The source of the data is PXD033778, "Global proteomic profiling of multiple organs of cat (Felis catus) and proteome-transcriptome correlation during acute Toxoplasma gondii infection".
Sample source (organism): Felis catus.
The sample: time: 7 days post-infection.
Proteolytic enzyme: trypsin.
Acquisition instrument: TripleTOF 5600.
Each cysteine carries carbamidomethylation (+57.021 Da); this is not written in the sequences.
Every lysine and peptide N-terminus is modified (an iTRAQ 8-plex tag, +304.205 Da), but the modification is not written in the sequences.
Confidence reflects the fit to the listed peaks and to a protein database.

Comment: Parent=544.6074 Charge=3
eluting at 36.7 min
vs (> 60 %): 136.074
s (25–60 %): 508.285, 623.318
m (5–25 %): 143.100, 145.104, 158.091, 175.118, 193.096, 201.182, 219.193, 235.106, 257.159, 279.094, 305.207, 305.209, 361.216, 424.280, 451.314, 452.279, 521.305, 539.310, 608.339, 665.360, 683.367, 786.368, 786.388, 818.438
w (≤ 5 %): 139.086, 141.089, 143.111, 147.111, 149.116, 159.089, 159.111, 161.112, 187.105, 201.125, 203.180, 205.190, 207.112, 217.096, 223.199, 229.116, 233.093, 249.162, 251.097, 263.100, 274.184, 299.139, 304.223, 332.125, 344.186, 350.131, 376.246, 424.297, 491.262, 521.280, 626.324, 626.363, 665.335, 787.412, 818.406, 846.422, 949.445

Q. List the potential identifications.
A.
1. FSSGYYDFSVR	0.99

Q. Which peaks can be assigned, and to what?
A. 175.118 y1, 274.184 y2, 361.216 y3, 508.285 y4, 623.318 y5, 786.388 y6, 949.445 y7, 452.279 b1, 539.310 b2, 683.367 b4, 846.422 b5, 158.091 y1-NH3, 257.159 y2-NH3, 344.186 y3-NH3, 491.262 y4-NH3, 521.305 b2-H2O, 608.339 b3-H2O, 665.360 b4-H2O, 424.280 a1, 159.111 int(SV-CO), 187.105 int(SV), 207.112 int(FS-CO), 217.096 int(FS-H2O), 235.106 int(FS), 263.100 int(DF), 279.094 int(YD), 332.125 int(DFS-H2O), 350.131 int(DFS), 136.074 imm Y, 305.209 whole tag

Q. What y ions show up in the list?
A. y1, y2, y3, y4, y5, y6 and y7.

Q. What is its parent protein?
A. Dolichyl-diphosphooligosaccharide--protein glycosyltransferase subunit 2 (RPN2, A0ABI8AH34), residues 383 to 393.

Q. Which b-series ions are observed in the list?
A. b1, b2, b4 and b5.